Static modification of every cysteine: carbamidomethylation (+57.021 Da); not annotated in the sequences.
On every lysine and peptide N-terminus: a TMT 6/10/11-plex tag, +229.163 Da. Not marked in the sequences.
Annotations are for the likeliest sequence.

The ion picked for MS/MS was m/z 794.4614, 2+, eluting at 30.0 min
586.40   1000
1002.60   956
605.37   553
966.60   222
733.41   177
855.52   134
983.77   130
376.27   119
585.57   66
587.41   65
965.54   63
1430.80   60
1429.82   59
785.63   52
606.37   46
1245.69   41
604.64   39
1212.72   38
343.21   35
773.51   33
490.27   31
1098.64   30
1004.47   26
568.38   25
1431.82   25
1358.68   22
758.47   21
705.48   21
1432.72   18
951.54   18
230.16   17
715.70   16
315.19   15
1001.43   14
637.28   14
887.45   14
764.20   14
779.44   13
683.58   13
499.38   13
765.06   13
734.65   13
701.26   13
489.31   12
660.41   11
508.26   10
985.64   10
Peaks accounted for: 376.27: y1+ +K, 586.40: y3+ +PL, 758.47: y5+ +GD, 855.52: y6+ +P, 983.77: y7+ +Q, 1098.64: y8+ +D, 1245.69: y9+ +F, 343.21: b1+ +L, 490.27: b2+ +F, 605.37: b3+ +D, 733.41: b4+ +Q, 887.45: b6+ +PG, 1002.60: b7+ +D, 1212.72: b9+ +PL, 568.38: y3-H2O+, 965.54: y7-H2O+, 966.60: y7-NH3+, 705.48: a4+, 785.63: p-H2O++, 606.37: b3+ isotope
Possible sequences:
#1 LFDQPGDPLK | 99%
Modifications: only the fixed ones | Molecular formula: C68[13C]8H120N14[15N]2O20 | Theoretical neutral mass: 1586.9074 Da | Precursor mass error: +0.5 ppm | Order not fixed by the main ion series: P8-L9

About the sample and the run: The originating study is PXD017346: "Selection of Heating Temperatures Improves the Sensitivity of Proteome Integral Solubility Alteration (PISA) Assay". Origin (species): Homo sapiens. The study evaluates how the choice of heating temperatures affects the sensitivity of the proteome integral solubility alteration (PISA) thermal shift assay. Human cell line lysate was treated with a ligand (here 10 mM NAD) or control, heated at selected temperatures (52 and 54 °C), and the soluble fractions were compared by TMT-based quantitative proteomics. Sample details: material: cell line lysate. The digestion used trypsin. Instrument used: Orbitrap Fusion. Fragmentation used: CID. MS2 resolution: low (0.5 m/z tolerance).